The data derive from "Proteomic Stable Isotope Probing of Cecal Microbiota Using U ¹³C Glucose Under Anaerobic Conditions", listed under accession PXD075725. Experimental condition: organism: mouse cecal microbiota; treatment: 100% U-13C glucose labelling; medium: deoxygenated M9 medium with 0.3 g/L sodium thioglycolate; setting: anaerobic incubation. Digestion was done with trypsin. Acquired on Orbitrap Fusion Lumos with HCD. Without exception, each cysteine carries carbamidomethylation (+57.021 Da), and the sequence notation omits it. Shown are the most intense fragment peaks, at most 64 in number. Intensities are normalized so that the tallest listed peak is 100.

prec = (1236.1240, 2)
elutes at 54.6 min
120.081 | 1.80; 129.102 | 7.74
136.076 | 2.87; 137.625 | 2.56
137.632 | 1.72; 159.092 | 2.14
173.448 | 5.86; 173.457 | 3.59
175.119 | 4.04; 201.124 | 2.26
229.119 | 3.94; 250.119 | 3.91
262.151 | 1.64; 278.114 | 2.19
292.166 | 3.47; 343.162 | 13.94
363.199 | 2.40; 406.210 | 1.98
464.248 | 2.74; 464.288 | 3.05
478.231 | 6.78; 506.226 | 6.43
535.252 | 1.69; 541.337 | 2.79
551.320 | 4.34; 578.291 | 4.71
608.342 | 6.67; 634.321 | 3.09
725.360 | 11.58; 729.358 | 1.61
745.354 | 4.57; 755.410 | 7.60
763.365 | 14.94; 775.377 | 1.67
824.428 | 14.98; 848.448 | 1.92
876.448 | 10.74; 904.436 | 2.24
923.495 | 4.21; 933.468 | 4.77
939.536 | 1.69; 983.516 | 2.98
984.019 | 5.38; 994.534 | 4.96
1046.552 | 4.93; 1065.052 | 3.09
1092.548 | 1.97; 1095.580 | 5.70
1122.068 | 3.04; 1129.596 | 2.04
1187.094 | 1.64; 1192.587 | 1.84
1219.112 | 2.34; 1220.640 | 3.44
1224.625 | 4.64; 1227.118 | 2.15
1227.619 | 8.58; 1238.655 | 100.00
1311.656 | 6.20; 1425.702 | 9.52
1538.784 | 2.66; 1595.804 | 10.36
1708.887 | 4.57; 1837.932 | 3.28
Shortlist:
1) VENYKELGLNSETAVVFNTTSR [very high, 99%]
Formula: C107H171N29O38
Precursor mass error: -0.2 ppm
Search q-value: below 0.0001
Measured neutral mass: 2470.233 Da
Stretches of unproven order: V1-E2
Peak assignments: 175.119 = y1, 262.151 = y2, 363.199 = y3, 464.248 = y4, 578.291 = y5, 725.360 = y6, 824.428 = y7, 923.495 = y8, 994.534 = y9, 1095.580 = y10, 1224.625 = y11, 1311.656 = y12, 1425.702 = y13, 1538.784 = y14, 1595.804 = y15, 1708.887 = y16, 1837.932 = y17, 983.516 = y18(2+), 1065.052 = y19(2+), 1122.068 = y20(2+), 229.119 = b2, 343.162 = b3, 506.226 = b4, 634.321 = b5, 763.365 = b6, 876.448 = b7, 933.468 = b8, 1046.552 = b9, 745.354 = b6-18, 201.124 = a2, 478.231 = a4, 848.448 = a7, 1227.118 = parent-18(2+), 1227.619 = parent-17(2+), 250.119 = internal-NY-28, 278.114 = internal-NY, 292.166 = internal-YK, 406.210 = internal-NYK, 535.252 = internal-ENYK, 120.081 = immonium F, 136.076 = immonium Y, 984.019 = y18(2+) M+1